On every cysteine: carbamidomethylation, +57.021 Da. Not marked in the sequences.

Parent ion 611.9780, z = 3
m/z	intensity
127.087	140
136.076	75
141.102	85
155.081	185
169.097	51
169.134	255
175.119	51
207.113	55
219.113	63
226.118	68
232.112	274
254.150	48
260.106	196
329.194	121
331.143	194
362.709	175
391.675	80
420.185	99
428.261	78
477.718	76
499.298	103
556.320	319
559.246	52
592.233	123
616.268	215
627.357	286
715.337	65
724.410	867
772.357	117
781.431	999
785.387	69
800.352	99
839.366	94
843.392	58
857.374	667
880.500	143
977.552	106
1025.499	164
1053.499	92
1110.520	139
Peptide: N[+0.9840]RGETGPSGPVGPAGAVGPR [firm]
PTMs: deamidation on N1
Precursor mass error: -0.4 ppm
Taxon: Homo sapiens
Order not fixed by the main ion series: N1-T5, P7-S8, G18-P19
Ions assigned:
ion	m/z
internal GP-CO	127.087
internal PA-CO	141.102
internal GP	155.081
internal PA	169.097
y1	175.119
internal GPA	226.118
internal GPV	254.150
y3	329.194
y8^2	362.709
b8-H2O^2	391.675
b9-H2O^2	420.185
y4	428.261
b10^2	477.718
y5	499.298
y6	556.320
b5	559.246
b6	616.268
y7	627.357
y8	724.410
a8	772.357
y9	781.431
b8	800.352
b9-H2O	839.366
b9	857.374
y10	880.500
y11	977.552
a11	1025.499
b11	1053.499
b12	1110.520

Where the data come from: The sample was sourced from Homo sapiens. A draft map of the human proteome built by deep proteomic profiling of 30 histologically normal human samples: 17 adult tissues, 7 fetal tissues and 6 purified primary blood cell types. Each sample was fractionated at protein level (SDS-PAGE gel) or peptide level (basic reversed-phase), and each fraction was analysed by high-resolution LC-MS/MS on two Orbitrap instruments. The technique used to fragment the peptides was HCD.